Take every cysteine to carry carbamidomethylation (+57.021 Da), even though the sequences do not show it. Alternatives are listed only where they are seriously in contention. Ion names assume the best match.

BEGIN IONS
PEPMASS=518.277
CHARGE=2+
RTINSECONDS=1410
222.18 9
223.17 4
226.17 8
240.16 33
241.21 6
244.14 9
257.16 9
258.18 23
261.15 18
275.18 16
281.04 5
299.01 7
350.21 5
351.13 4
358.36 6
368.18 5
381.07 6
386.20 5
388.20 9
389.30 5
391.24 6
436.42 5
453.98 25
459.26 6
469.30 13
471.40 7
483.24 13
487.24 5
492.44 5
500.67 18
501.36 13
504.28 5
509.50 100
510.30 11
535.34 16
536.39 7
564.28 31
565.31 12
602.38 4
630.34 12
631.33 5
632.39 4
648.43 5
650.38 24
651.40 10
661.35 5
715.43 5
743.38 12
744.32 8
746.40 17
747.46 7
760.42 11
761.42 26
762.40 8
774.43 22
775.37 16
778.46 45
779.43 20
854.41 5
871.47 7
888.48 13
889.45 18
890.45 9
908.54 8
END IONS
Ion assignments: 240.16 b2-18; 257.16 y2-18; 258.18 b2; 275.18 y2; 358.36 a3; 368.18 b3-18; 386.20 b3; 388.20 y3; 453.98 y7^2; 483.24 b4-18; 501.36 b4; 509.50 precursor-18^2; 535.34 y4; 536.39 y4 isotope; 630.34 b5-18; 648.43 b5; 650.38 y5; 651.40 y5 isotope; 743.38 b6-18; 760.42 y6-18; 761.42 b6; 762.40 b6 isotope; 778.46 y6; 779.43 y6 isotope; 871.47 b7-18; 888.48 y7-18; 889.45 b7; 890.45 b7 isotope
Peptide call: EKQDFIQK (99%)
Monoisotopic mass: 1034.5397 Da
Neutral mass: 1034.539 Da

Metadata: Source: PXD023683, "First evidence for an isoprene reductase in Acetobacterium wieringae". Conditions of this sample: organism: enrichment culture (Acetobacterium wieringae and Comamonas sp.); material: cells; medium: H2/bicarbonate minimal medium; treatment: isoprene; time: 10 days. The protease used was trypsin. Peptides were fragmented with HCD and the spectra were recorded on Orbitrap Fusion Lumos. Fragment m/z values are accurate only to about 0.5.